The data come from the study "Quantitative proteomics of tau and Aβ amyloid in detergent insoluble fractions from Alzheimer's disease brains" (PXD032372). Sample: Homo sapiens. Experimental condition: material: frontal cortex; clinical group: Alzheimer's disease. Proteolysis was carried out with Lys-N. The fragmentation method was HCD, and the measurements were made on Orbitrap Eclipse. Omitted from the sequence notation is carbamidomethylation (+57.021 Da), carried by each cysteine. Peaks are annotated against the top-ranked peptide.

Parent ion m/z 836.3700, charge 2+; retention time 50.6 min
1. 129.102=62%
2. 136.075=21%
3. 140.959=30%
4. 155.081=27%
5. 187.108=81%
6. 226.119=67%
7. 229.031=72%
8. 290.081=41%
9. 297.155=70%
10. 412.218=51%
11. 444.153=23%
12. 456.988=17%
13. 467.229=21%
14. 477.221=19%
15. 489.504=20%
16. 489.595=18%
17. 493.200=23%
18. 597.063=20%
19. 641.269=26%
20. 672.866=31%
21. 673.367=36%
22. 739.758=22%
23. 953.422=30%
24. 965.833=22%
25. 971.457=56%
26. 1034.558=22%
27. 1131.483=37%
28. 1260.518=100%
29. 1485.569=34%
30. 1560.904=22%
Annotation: {"136.075": "imm. Y", "187.108": "y2", "226.119": "internal-PGA", "297.155": "y4-18", "412.218": "y5", "444.153": "internal-CEPG", "477.221": "b8-18^2", "1131.483": "b9", "1260.518": "b10"}
Likeliest peptide: KSYDYQSVCEPGAAP, probable, 90%
Mods: only the fixed ones; Chemical formula: C72H106N18O26S; Source protein: Voltage-dependent calcium channel subunit alpha-2/delta-1 (CACNA2D1, P54289); Residues: 896-910; Organism: Homo sapiens; Neutral mass: 1670.725 Da